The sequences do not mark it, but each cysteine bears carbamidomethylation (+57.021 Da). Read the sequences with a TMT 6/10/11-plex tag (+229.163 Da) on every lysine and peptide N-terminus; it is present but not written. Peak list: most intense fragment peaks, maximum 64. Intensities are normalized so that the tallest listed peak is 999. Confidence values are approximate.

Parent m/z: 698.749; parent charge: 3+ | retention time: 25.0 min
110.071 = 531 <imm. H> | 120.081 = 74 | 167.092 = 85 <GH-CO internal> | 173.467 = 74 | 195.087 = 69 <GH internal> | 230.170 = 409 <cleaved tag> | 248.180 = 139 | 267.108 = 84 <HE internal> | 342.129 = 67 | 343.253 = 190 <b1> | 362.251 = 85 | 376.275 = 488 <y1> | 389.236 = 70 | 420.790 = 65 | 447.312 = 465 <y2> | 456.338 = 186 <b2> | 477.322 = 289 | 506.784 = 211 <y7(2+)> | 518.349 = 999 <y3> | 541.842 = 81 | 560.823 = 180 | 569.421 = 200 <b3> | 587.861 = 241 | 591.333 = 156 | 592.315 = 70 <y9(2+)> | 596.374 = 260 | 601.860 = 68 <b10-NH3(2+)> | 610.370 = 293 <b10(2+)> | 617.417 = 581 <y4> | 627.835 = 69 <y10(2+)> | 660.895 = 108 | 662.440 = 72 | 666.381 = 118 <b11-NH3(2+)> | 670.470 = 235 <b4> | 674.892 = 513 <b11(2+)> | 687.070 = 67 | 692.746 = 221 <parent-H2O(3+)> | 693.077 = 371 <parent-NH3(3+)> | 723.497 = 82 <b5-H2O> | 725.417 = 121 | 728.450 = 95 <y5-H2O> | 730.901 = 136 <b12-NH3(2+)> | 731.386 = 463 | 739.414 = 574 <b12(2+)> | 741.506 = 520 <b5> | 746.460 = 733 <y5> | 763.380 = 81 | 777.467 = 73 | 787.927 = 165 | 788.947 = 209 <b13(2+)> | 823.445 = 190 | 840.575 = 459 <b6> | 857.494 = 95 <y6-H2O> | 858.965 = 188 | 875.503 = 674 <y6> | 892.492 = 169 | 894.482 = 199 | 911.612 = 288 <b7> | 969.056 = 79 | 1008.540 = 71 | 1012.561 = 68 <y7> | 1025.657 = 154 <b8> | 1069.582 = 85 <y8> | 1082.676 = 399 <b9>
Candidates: {"LLLTAVANGHEEVAAK": "near certain, 99%"}
Modified residues: only the fixed ones
Calculated monoisotopic mass: 2093.2250 Da
Intensity explained: 74%
Source protein: Aminopeptidase (CTHT_0020550, G0S3C8)
Location: 667-682

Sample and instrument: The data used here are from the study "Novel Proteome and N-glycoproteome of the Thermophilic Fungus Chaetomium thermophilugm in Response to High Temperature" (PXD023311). The sample was taken from Thermochaetoides thermophila. Experimental condition: strain: CGMCC 3.17990; material: mycelium; medium: CCM medium; time: 3 days growth; temperature: 30, 50 and 55 °C mixed in one TMT set; fraction: 10. For digestion, trypsin was used. MS2 spectra: HCD, acquired on Q Exactive Plus.